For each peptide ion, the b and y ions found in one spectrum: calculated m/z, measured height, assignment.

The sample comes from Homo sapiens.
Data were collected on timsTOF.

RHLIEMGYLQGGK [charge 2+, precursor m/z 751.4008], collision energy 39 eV
407.251 50 b3
520.335 100 b4
649.378 45 b5
665.362 79 y6
780.419 58 b6
837.440 35 b7
853.424 59 y8
1000.503 36 b8
1113.587 62 b9
1241.646 75 b10

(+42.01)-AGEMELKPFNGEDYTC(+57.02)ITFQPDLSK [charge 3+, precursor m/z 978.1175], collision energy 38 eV
234.145 55 y2
462.256 52 y4
524.787 100 y9^2
559.309 34 y5
580.276 75 b10^2
655.326 58 y11^2
673.308 73 b12^2
687.367 49 y6
730.822 39 b13^2
812.353 58 b14^2
834.436 24 y7
862.877 52 b15^2
935.483 27 y8
942.893 36 b16^2
999.435 58 b17^2
1048.567 19 y9
1123.493 19 b19^2
1208.598 44 y10
1345.609 50 b12

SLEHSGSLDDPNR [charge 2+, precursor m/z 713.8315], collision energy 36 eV
386.215 100 y3
467.225 90 b4
501.242 72 y4
554.257 40 b5
611.278 37 b6
698.310 14 b7
729.353 30 y6
811.394 50 b8
873.406 39 y8
926.421 44 b9
960.438 26 y9
1041.448 16 b10
1097.497 53 y10
1252.544 30 b12

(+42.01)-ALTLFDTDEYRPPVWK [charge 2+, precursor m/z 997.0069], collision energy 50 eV
227.139 47 b2
328.187 100 b3
333.192 44 y2
441.271 40 b4
529.313 15 y4
588.339 44 b5
626.366 51 y5
782.467 29 y6
804.414 33 b7
919.441 38 b8
945.531 10 y7
1074.573 9 y8
1189.600 48 y9
1290.648 8 y10
1367.648 44 b11
1405.675 40 y11
1552.743 6 y12

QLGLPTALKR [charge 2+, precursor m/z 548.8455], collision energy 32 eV
242.150 11 b2
299.171 7 b3
412.255 15 b4
487.335 19 y4
588.383 26 y5
685.436 100 y6
798.520 5 y7
855.541 23 y8
968.625 12 y9

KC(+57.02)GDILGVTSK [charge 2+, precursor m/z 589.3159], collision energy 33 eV
434.261 64 y4
604.366 38 y6
687.349 38 b6
717.451 24 y7
843.439 44 b8
889.499 19 y9
944.487 40 b9
1049.530 100 y10

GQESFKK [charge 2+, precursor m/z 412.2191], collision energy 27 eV
186.087 14 b2
275.208 42 y2
315.130 10 b3
422.276 26 y3
509.308 60 y4
549.230 11 b5
638.351 100 y5
677.325 13 b6

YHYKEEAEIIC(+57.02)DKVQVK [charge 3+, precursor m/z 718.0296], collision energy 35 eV
301.130 61 b2
374.240 36 y3
461.209 65 b7^2
464.193 38 b3
525.730 64 b8^2
551.818 56 y9^2
582.272 100 b9^2
601.403 47 y5
716.430 70 y6
718.829 56 b11^2
721.330 40 b5
776.343 75 b12^2
844.948 76 y14^2
850.373 28 b6
876.461 13 y7
921.410 52 b7
989.545 67 y8
1050.453 31 b8
1163.537 26 b9
1551.678 15 b12

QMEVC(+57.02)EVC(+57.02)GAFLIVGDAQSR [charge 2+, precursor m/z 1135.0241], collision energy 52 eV
390.210 48 y3
461.247 100 y4
488.217 34 b4
576.274 55 y5
633.295 94 y6
648.248 33 b5
732.363 70 y7
777.291 98 b6
845.448 46 y8
876.359 61 b7
958.532 54 y9
1105.600 33 y10
1176.637 23 y11
1424.601 10 b12
1621.800 30 y15

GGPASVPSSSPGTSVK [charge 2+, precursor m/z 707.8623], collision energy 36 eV
370.172 78 b5
434.261 31 y4
469.241 70 b6
588.335 45 y6
762.399 36 y8
849.431 46 y9
946.484 100 y10
1045.552 17 y11
1132.584 9 y12
1203.622 34 y13